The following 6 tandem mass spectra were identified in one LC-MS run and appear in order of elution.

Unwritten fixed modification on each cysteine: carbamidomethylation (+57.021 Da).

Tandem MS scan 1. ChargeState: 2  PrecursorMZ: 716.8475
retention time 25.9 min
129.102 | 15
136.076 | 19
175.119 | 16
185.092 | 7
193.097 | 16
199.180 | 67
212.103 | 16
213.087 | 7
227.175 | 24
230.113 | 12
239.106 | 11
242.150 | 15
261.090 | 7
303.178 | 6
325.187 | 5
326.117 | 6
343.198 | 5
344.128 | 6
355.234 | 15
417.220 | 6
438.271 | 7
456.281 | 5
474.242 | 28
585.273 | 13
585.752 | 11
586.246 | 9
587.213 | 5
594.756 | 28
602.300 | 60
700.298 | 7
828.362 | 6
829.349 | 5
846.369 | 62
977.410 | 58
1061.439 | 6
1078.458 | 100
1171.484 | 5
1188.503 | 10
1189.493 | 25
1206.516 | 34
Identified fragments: {"175.119": "y1", "303.178": "y2", "417.220": "y3", "474.242": "y4", "602.300": "y5", "846.369": "y7", "977.410": "y8", "1078.458": "y9", "1206.516": "y10", "227.175": "b2", "355.234": "b3", "456.281": "b4", "585.273": "y5-NH3", "700.298": "y6-NH3", "828.362": "y7-H2O", "829.349": "y7-NH3", "1061.439": "y9-NH3", "1188.503": "y10-H2O", "1189.493": "y10-NH3", "594.756": "y10-H2O++", "438.271": "b4-H2O", "199.180": "a2", "212.103": "int QT-H2O", "230.113": "int QT", "242.150": "int LQ", "261.090": "int ME", "325.187": "int LQT-H2O", "343.198": "int LQT"}
Putative peptide: LLQTMEDQGNQR
Match confidence: 0.99
Mods: none
Theoretical neutral mass: 1431.6776 Da
Explained intensity: 85%
Bonds covered: 9 of 11
Precursor neutral mass: 1431.680 Da
Residues whose order the peaks leave open: E6-D7

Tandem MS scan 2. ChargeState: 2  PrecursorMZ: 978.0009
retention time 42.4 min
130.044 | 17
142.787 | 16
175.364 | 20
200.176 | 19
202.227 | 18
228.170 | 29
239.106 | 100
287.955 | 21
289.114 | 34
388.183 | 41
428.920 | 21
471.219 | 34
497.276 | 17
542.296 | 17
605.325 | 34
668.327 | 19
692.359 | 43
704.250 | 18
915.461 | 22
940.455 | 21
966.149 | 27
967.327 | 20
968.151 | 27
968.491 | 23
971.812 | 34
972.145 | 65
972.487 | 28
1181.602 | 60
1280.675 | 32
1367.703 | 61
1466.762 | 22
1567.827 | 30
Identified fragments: {"605.325": "y6", "692.359": "y7", "1181.602": "y12", "1280.675": "y13", "1367.703": "y14", "1466.762": "y15", "1567.827": "y16", "289.114": "b3", "388.183": "b4", "471.219": "b5-H2O"}
Putative peptide: SSNVTVSVTSSTISSNVASK
Match confidence: 0.90
Mods: none
Theoretical neutral mass: 1953.9855 Da
Explained intensity: 39%
Bonds covered: 8 of 19
Precursor neutral mass: 1953.987 Da
Residues whose order the peaks leave open: S1-N3, T9-I13, S15-K20

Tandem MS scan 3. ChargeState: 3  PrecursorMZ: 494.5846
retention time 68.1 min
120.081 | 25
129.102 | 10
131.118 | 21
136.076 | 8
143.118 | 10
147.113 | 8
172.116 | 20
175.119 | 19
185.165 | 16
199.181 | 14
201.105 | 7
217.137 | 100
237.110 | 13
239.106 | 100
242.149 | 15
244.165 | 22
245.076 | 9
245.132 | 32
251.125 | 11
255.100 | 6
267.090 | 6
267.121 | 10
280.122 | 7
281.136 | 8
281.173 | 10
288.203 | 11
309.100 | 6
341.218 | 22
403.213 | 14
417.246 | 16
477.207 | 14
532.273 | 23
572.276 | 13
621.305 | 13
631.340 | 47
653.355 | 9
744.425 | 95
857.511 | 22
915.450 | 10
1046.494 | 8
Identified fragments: {"175.119": "y1", "403.213": "y3", "653.355": "y5", "915.450": "y7", "1046.494": "y8", "572.276": "y9++", "242.149": "b2", "120.081": "Imm-F"}
Putative peptide: LQPPMFDLHPMR
Match confidence: 0.90
Mods: none
Theoretical neutral mass: 1480.7319 Da
Explained intensity: 14%
Bonds covered: 7 of 11
Precursor neutral mass: 1480.732 Da
Residues whose order the peaks leave open: L1-Q2, F6-D7, L8-H9, P10-M11

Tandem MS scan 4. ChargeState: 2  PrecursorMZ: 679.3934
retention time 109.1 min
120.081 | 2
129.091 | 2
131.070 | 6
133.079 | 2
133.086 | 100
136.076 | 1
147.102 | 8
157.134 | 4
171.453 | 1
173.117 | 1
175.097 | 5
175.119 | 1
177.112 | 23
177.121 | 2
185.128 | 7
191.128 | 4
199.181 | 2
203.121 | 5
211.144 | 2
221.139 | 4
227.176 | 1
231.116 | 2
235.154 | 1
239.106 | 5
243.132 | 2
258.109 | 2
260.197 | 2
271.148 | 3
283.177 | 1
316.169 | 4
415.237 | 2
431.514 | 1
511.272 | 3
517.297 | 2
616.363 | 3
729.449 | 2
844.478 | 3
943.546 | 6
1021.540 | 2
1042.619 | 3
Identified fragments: {"260.197": "y2", "517.297": "y4", "616.363": "y5", "729.449": "y6", "844.478": "y7", "943.546": "y8", "1042.619": "y9", "185.128": "b2", "316.169": "b3", "415.237": "b4", "157.134": "a2"}
Putative peptide: LAMVVDIVQELK
Match confidence: 0.99
Mods: none
Theoretical neutral mass: 1356.7687 Da
Explained intensity: 16%
Bonds covered: 8 of 11
Precursor neutral mass: 1356.772 Da
Residues whose order the peaks leave open: L1-A2, Q9-E10, L11-K12

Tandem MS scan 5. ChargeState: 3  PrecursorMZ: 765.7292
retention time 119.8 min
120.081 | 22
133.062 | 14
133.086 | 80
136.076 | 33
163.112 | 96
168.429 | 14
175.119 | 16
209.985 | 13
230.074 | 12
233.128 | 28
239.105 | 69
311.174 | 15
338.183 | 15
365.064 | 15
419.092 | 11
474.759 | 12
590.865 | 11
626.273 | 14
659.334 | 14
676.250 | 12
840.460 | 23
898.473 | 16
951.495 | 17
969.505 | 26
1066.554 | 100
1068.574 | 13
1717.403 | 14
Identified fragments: {"175.119": "y1", "338.183": "y2", "840.460": "y6", "659.334": "b6", "969.505": "b9", "1066.554": "b10", "951.495": "b9-H2O", "311.174": "int PVN", "120.081": "Imm-F", "136.076": "Imm-Y"}
Putative peptide: IYGPLDPVNPYPEFLELYR
Match confidence: 0.90
Mods: none
Theoretical neutral mass: 2294.1623 Da
Explained intensity: 39%
Bonds covered: 6 of 18
Precursor neutral mass: 2294.166 Da
Residues whose order the peaks leave open: I1-D6, P7-N9, Y11-E13, F14-L17

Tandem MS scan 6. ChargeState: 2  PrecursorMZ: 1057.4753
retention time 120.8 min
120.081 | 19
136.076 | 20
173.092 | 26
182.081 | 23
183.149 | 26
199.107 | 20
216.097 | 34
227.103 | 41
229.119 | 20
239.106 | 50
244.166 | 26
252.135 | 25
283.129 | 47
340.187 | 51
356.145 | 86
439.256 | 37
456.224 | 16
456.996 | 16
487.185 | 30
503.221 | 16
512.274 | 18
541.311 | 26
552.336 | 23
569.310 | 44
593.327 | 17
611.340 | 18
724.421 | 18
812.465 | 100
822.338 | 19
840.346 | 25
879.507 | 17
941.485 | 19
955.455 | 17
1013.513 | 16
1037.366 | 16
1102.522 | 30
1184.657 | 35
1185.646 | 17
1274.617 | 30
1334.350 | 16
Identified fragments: {"182.081": "y1", "283.129": "y2", "840.346": "y7", "173.092": "b2", "512.274": "b5", "611.340": "b6", "724.421": "b7", "1274.617": "b11", "822.338": "y7-H2O", "252.135": "b3-H2O", "593.327": "b6-H2O", "340.187": "int PIE", "356.145": "int PEE", "439.256": "int PIEV", "487.185": "int PEEM", "552.336": "int PIEVL", "120.081": "Imm-F", "136.076": "Imm-Y"}
Putative peptide: ATPIEVLCENFPEEMATY
Match confidence: 0.90
Mods: only the fixed ones
Theoretical neutral mass: 2112.9384 Da
Explained intensity: 46%
Bonds covered: 7 of 17
Precursor neutral mass: 2112.936 Da
Residues whose order the peaks leave open: A1-T2, P3-E5, C8-F11, P12-A16

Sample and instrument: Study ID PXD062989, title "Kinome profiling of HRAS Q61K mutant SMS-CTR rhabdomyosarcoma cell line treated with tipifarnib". Derived from Homo sapiens. Experimental condition: strain: SMS-CTR; material: rhabdomyosarcoma cell line; genotype: HRAS Q61K mutant; extract: multiplexed kinase inhibitor bead enrichment. Digestion protease: trypsin. Which instrument and fragmentation? Q Exactive HF and HCD.